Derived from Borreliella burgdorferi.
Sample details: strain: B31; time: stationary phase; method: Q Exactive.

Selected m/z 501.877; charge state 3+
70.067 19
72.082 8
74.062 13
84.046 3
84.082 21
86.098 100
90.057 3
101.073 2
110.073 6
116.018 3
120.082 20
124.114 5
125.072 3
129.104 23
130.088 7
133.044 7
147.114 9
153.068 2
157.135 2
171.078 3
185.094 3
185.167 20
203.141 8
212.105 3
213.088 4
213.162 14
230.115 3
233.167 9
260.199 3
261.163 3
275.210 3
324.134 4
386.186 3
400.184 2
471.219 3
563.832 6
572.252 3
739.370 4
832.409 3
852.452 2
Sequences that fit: no peptide assigned